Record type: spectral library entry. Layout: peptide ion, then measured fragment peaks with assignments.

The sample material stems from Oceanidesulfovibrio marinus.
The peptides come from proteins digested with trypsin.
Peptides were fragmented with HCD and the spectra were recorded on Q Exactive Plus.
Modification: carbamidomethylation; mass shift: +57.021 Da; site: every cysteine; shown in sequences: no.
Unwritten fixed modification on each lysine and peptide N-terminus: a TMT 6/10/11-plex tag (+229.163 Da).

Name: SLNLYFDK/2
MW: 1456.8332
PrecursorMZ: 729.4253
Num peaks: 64
110.071 8
120.081 5 immonium F
136.076 13 immonium Y
175.119 10
175.156 7
176.160 11
182.350 4
182.361 5
188.159 6
228.134 4 LN internal
229.167 4
230.170 90 whole tag
248.180 7
289.207 7 a1
301.207 4
317.202 26 b1
343.254 5
375.272 5
376.275 100 y1
391.196 3 NLY internal
402.290 8 a2
430.285 19 b2
433.768 24
447.312 4
473.327 4
477.324 4
491.303 14 y2
515.302 11
543.332 5
544.329 32 b3
586.413 5
590.406 3
614.372 4
616.412 5
629.417 9 a4
630.367 8
638.370 18 y3
657.415 26 b4
658.378 4
701.438 4
718.396 5
720.420 11 parent-H2O++
720.913 24 parent-NH3++
770.464 5
785.431 6
792.481 5 a5
801.435 21 y4
820.477 15 b5
845.565 3
914.517 10 y5
919.822 6
920.171 6
920.502 5
944.633 5
967.545 7 b6
1025.037 4
1028.561 12 y6
1082.572 28 b7
1100.581 4
1141.648 8 y7
1228.678 10
1282.698 6
1299.715 14
1300.711 52
Certainty: 0.99

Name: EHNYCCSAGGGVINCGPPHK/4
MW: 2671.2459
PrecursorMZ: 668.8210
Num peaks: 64
133.043 33 immonium C(cam)
136.075 23 immonium Y
167.055 11
220.825 11
225.043 10
230.170 28 whole tag
239.094 9
243.145 10
248.180 11
271.140 17 GGGV internal
305.660 100 b3++
354.223 43 y4++
355.069 17
357.066 18
359.028 48
361.025 52
373.194 43
376.275 45 y1
382.734 12 y5++
387.192 73 b4++
395.705 14
421.702 25
429.088 12
431.086 25
453.209 52
456.214 12
462.749 15 y6++
467.207 49 b5++
475.720 10
487.720 9
496.271 32 b2
501.718 30
513.334 17 y2
519.770 31 y7++
533.224 22
536.229 48
545.233 19
547.222 16 b6++
576.313 50 y8++
576.741 10
581.732 21 b7-H2O++
582.234 23 b7-H2O++ M+1
590.738 17 b7++
610.316 35 b3
610.389 36 y3
617.253 18 b8-H2O++
637.374 13
637.871 41
654.359 15 y10++
662.712 18
682.869 25 y11++
702.867 13 y12-NH3++
707.439 44 y4
711.378 75 y12++
711.794 23 b11++
746.897 27 y13++
764.460 41 y5
773.377 30 b4
790.412 26 y14++
870.428 14 y15++
924.492 20 y6
933.408 14 b5
1038.535 26 y7
1151.620 10 y8
Certainty: 0.99